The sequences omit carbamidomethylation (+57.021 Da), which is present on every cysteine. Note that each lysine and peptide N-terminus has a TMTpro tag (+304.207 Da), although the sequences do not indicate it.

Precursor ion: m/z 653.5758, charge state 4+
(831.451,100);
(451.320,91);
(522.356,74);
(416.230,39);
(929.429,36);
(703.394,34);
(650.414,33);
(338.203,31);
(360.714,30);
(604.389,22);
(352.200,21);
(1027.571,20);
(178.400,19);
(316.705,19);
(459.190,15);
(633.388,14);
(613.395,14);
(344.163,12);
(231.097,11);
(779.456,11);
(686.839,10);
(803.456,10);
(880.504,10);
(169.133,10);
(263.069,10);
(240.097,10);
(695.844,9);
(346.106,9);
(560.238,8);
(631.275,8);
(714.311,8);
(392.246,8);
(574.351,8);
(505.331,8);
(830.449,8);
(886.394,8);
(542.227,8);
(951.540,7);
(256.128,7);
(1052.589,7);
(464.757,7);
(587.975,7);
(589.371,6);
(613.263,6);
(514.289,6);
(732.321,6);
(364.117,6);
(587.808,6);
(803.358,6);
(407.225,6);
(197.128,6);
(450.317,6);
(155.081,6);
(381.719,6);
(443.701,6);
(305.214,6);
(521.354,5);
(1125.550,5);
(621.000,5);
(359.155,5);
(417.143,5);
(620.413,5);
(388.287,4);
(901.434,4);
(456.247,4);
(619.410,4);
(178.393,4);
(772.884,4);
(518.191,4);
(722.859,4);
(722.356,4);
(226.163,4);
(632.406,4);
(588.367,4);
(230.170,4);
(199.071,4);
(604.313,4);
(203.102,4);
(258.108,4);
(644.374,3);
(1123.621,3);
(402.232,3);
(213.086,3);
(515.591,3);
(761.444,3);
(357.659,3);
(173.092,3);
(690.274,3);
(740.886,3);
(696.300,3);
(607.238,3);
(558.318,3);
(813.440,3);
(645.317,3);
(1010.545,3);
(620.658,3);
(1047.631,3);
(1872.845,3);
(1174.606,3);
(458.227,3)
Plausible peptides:
#1 SLS(ph)EQPVM(ox)DTATATEQAK (prob. 99%)
PTMs: phosphorylation on S3 and oxidation on M8
Elemental formula: C94[13C]14H182N23[15N]4O42PS
Monoisotopic mass: 2610.2745 Da
Error: -0.2 ppm
Intensity explained: 58%
Backbone bonds with an ion: 12 of 17
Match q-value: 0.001
Order not fixed by the main ion series: S3-Q5, P6-V7, M8-T10
Peak annotations: 155.081 is TA-H2O internal, 169.133 is PV-CO internal, 173.092 is TA internal, 197.128 is PV internal, 203.102 is TE-CO internal, 213.086 is TE-H2O internal, 226.163 is y1++, 231.097 is TE internal, 240.097 is EQ-H2O internal, 258.108 is EQ internal, 263.069 is M(ox)D internal, 305.214 is cleaved tag, 344.163 is PVM(ox) internal, 346.106 is M(ox)DT-H2O internal, 359.155 is TEQ internal, 364.117 is M(ox)DT internal, 381.719 is y4-NH3++, 392.246 is b1, 451.320 is y1, 459.190 is PVM(ox)D internal, 505.331 is b2, 522.356 is y2, 560.238 is PVM(ox)DT internal, 574.351 is b3-H3PO4, 631.275 is PVM(ox)DTA internal, 632.406 is y3-H2O, 633.388 is y3-NH3, 650.414 is y3, 703.394 is b4-H3PO4, 761.444 is y4-H2O, 779.456 is y4, 831.451 is b5-H3PO4, 880.504 is y5, 901.434 is a5, 929.429 is b5, 951.540 is y6, 1027.571 is b7-H3PO4, 1052.589 is y7, 1123.621 is y8, 1125.550 is b7, 1174.606 is b8-H3PO4

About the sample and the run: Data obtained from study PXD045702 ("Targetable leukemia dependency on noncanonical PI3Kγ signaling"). Sample origin: Homo sapiens. Urea lysis, reduction/alkylation, LysC/trypsin digestion, TMTpro-18plex labelling, Fe-NTA phosphopeptide enrichment (mini-phos), StageTip desalting; nanoLC on Accucore C18 column, Orbitrap Fusion Lumos with FAIMSpro, high-resolution MS2. Digest: trypsin. Mass spectrometer: Orbitrap Fusion Lumos. Fragmentation method: HCD.